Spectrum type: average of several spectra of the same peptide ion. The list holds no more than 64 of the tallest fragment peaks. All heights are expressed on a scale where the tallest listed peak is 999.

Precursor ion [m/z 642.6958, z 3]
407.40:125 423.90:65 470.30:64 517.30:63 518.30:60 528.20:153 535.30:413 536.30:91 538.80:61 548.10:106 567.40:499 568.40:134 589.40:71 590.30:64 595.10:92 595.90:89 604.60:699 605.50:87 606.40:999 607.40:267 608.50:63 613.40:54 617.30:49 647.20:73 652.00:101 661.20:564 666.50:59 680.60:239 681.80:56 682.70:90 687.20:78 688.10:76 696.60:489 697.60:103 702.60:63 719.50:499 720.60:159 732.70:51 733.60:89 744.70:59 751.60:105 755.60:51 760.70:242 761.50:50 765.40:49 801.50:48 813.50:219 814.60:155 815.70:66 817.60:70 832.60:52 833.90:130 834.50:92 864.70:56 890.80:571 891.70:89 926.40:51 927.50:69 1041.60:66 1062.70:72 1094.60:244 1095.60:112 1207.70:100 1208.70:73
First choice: RISPIPSIDDLIAQM(ox)LK
Estimated confidence: confident
Modifications: oxidation on M15; Chemical formula: C85H148N22O26S; Intensity explained: 73%; Bonds covered: 9 of 16; Species: Schizosaccharomyces pombe
Ion assignments:
407.40 125 y3
423.90 65 unassigned
470.30 64 unassigned
517.30 63 y4-18
518.30 60 unassigned
528.20 153 unassigned
535.30 413 y4
536.30 91 y4+i
538.80 61 b10-18^2
548.10 106 b10^2
567.40 499 b5
568.40 134 b5+i
589.40 71 y5-17
590.30 64 unassigned
595.10 92 unassigned
595.90 89 unassigned
604.60 699 b11^2
605.50 87 unassigned
606.40 999 y5
607.40 267 y5+i
608.50 63 unassigned
613.40 54 unassigned
617.30 49 unassigned
647.20 73 unassigned
652.00 101 b12-18^2
661.20 564 b12^2
666.50 59 unassigned
680.60 239 y12^2
681.80 56 unassigned
682.70 90 unassigned
687.20 78 unassigned
688.10 76 unassigned
696.60 489 b13^2
697.60 103 unassigned
702.60 63 unassigned
719.50 499 y6
720.60 159 y6+i
732.70 51 unassigned
733.60 89 unassigned
744.70 59 unassigned
751.60 105 b14-18^2 or b7
755.60 51 unassigned
760.70 242 b14^2
761.50 50 unassigned
765.40 49 unassigned
801.50 48 unassigned
813.50 219 unassigned
814.60 155 unassigned
815.70 66 unassigned
817.60 70 unassigned
832.60 52 y7
833.90 130 b15^2
834.50 92 unassigned
864.70 56 b8
890.80 571 b16^2
891.70 89 unassigned
926.40 51 unassigned
927.50 69 unassigned
1041.60 66 unassigned
1062.70 72 y9
1094.60 244 b10
1095.60 112 b10+i
1207.70 100 b11
1208.70 73 b11+i

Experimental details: The material is from Schizosaccharomyces pombe. Fragmented using CID. Expect fragment mass errors of up to 0.5 m/z.